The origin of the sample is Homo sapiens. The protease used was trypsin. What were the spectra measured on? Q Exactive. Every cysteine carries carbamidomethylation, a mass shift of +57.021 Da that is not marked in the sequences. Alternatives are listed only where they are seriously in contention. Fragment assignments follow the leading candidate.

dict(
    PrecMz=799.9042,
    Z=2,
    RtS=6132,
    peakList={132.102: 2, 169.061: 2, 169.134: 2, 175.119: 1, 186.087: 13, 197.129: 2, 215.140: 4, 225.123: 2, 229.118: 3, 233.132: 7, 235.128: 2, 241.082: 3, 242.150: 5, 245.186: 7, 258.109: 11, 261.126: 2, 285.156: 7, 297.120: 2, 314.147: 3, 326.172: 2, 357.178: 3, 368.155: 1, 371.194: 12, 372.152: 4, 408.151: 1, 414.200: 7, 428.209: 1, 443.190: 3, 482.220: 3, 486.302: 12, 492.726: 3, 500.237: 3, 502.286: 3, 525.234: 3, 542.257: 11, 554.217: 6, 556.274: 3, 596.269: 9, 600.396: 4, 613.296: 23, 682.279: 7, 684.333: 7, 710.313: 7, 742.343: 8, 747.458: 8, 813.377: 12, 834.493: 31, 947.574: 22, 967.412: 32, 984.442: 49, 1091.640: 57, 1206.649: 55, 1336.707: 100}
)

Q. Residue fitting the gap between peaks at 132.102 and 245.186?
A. It works out to 113.084, which fits leucine or isoleucine (L/I) (residue mass 113.084).

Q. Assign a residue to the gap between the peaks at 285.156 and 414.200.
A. Between the peaks lies a gap of 129.044, matching glutamate (E), for which the residue mass is 129.043.

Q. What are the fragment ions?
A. 132.102 -> y1, 245.186 -> y2, 502.286 -> y4, 186.087 -> b2, 285.156 -> b3, 414.200 -> b4, 542.257 -> b5, 613.296 -> b6, 984.442 -> b9, 169.061 -> b2-NH3, 525.234 -> b5-NH3, 596.269 -> b6-NH3, 710.313 -> b7-NH3, 967.412 -> b9-NH3, 314.147 -> internal QAN, 357.178 -> internal QVE, 371.194 -> internal QEL, 372.152 -> internal NQE, 443.190 -> internal EQAN, 500.237 -> internal ELQE

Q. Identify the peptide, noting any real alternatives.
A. GQVEQANQELQELI
P(correct): 0.99

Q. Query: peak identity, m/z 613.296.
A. The ion observed at m/z 613.296 is b6. It represents the first 6 residues (GQVEQA), charge 1+.

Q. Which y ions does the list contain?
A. y1, y2 and y4.